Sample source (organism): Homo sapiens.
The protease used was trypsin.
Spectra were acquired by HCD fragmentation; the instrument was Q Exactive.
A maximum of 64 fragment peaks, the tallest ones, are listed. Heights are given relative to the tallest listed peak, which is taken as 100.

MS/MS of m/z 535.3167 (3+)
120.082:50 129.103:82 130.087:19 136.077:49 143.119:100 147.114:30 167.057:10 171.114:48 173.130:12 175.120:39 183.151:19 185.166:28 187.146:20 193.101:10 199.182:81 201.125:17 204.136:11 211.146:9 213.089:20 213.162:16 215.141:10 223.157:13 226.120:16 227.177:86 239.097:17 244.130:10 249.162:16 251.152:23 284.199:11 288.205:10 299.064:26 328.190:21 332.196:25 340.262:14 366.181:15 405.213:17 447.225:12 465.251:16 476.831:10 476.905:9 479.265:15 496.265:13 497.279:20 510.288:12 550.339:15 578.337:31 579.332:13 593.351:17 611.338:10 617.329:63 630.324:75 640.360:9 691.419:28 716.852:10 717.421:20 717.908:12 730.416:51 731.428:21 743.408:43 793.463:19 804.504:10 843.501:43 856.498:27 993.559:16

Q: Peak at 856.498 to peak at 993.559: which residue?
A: Gap of 137.061 observed, consistent with residue mass 137.059 for histidine (H).

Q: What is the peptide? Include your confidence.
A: AVLVDLHILPQGSNK
Match confidence: 0.99

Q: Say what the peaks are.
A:
- 129.103: y1-H2O
- 130.087: y1-NH3
- 143.119: a2
- 147.114: y1
- 171.114: b2
- 244.130: y2-NH3
- 284.199: b3
- 328.190: int(LVD)
- 366.181: int(DLH)
- 405.213: y4
- 465.251: int(VDLH)
- 479.265: int(DLHI)
- 497.279: y9²⁺
- 611.338: y11²⁺
- 630.324: y6
- 717.421: y13²⁺
- 743.408: y7
- 856.498: y8
- 993.559: y9

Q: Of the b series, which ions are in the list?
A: b2 and b3.

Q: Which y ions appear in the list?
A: y1, y4, y6, y7, y8, y9, y11 and y13.

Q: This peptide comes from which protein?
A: Protein SLX4IP (SLX4IP, Q5VYV7), residues 14 to 28.

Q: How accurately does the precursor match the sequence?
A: Against the calculated m/z of 535.3104, the error is +11.8 ppm.